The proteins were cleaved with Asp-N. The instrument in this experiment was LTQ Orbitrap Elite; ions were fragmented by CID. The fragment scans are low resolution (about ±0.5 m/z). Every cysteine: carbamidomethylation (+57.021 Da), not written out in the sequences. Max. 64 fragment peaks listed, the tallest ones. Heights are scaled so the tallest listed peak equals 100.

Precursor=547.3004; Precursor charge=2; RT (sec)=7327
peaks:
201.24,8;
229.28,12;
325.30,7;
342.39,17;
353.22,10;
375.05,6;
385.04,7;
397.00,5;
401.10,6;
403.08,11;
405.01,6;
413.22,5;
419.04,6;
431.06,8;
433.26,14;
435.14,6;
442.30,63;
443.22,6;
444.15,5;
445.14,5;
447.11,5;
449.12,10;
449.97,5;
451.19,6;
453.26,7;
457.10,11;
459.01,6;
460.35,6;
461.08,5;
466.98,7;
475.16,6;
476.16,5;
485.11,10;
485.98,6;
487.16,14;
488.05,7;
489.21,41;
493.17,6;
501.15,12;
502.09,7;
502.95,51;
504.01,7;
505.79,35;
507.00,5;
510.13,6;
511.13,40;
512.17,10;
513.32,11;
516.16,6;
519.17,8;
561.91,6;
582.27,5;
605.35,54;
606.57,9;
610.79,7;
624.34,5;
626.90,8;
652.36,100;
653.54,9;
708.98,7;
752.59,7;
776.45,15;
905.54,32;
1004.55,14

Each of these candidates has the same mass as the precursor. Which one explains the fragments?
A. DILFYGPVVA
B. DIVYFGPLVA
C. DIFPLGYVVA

Best fit: A
b and y ions with a match: 11 for A, 3 for B and 4 for C.

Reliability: confident, 99%
Marked peaks: a2 (201.24), b2 (229.28), b3 (342.39), y5 (442.30), y5 M+1 (443.22), b4 (489.21), y6 (605.35), a5 (624.34), b5 (652.36), b5 M+1 (653.54), b8 (905.54), b9 (1004.55)